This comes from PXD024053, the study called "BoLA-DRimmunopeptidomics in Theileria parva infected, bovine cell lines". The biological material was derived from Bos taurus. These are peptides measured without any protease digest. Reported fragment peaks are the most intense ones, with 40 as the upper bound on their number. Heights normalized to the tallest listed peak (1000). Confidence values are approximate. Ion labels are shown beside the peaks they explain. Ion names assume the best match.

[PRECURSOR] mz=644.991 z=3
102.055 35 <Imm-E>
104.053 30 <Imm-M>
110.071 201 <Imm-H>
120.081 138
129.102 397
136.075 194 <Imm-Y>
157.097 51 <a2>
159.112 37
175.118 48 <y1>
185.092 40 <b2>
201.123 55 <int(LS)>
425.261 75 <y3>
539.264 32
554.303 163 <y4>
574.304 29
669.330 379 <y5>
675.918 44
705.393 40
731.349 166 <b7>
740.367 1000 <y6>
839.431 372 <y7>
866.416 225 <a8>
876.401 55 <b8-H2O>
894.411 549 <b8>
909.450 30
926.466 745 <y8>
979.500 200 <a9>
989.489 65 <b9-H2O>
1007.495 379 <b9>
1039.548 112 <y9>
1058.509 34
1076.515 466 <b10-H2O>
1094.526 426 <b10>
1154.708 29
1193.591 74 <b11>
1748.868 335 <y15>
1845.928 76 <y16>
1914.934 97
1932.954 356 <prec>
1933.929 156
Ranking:
1. SPSMRATYLSVADEHLR, 0.99
Modified residues: none | Molecular formula: C82H133N25O27S | Theoretical neutral mass: 1931.9523 Da | Cleavages seen: 11 of 16 | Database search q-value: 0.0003 | Protein match: Protein tweety homolog (TTYH2, A7YWH0) | Position in protein: 509-525 | Organism: Bos taurus | Neutral mass: 1931.951 Da | Residues the ladder does not order: S3-T7, H15-L16